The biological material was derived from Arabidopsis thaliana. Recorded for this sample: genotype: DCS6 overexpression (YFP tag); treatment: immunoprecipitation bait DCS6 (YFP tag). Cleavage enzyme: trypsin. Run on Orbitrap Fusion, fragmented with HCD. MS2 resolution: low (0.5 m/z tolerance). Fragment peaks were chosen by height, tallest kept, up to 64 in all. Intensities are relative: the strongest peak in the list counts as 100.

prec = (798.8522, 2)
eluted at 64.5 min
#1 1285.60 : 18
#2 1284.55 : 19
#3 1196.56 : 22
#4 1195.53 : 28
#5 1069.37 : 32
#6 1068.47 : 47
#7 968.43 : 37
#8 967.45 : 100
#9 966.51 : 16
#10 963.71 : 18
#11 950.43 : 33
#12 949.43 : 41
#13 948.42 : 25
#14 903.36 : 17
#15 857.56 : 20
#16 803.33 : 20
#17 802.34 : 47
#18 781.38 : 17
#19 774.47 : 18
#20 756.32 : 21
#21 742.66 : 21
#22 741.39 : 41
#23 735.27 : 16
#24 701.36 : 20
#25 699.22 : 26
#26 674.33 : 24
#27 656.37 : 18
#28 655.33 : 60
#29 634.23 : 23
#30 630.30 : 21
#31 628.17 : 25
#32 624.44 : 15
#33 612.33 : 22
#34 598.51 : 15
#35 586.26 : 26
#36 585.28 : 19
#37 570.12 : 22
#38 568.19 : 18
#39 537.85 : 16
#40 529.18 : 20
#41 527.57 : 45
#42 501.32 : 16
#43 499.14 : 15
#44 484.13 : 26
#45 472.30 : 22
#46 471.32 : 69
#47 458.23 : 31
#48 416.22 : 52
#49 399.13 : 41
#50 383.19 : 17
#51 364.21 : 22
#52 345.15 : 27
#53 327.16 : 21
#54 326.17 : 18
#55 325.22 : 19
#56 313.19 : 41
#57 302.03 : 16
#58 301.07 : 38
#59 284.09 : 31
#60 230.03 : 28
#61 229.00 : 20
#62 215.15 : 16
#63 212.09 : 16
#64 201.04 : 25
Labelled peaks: 284.09 is b3-NH3 | 301.07 is b3 | 313.19 is y2 | 399.13 is b4-NH3 | 416.22 is b4 | 501.32 is a5 | 529.18 is b5 | 586.26 is y4-H2O | 612.33 is b6-H2O | 630.30 is b6 | 741.39 is y5 | 967.45 is y7 | 968.43 is y7 M+1 | 1068.47 is y8 | 1069.37 is y8 M+1 | 1284.55 is b11 | 1285.60 is b11 M+1
Assignment: ANDDLTPEHYQFF
Match confidence: 99%
Formula: C73H97N17O24
Calculated mass: 1595.6892 Da
Error: +0.4 ppm
Bond coverage: 6 of 12
Neutral mass: 1595.690 Da
Order not fixed by the main ion series: A1-D3, P7-E8, H9-Q11